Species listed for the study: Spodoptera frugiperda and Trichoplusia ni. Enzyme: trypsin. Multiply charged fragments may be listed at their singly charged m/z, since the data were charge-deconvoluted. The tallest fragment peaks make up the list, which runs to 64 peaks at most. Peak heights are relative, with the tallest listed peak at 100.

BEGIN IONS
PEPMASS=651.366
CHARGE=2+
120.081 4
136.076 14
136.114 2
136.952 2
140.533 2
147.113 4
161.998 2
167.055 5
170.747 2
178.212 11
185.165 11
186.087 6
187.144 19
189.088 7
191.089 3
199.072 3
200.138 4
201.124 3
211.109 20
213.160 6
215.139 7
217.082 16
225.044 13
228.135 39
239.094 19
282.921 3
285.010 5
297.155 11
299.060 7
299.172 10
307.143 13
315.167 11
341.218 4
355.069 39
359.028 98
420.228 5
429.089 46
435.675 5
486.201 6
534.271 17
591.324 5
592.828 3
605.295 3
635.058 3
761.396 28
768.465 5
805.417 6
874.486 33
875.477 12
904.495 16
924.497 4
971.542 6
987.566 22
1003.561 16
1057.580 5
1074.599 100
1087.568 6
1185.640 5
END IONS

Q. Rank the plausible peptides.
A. VQSLLNLNLC[Carbamidomethyl]K (99%)

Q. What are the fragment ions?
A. y9 1074.599, b2 228.135, y7 874.486, y6 761.396, y8 987.566, b2-NH3 211.109, y4 534.271, y2 307.143, b3 315.167, b3-H2O 297.155, b7 768.465, y10-NH3 1185.640, y3 420.228, y9-NH3 1057.580, y1 147.113, int LLN 341.218, a2 200.138, y10-H2O++ 592.828, int SL 201.124

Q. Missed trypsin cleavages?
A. Zero.

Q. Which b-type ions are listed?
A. b2, b3 and b7.

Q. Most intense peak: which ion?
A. The m/z 1074.599 peak is y9, meaning the last 9 residues (SLLNLNLCK), charge 1+.

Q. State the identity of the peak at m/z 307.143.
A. You are looking at y2 at m/z 307.143, which corresponds to the last 2 residues (CK), charge 1+.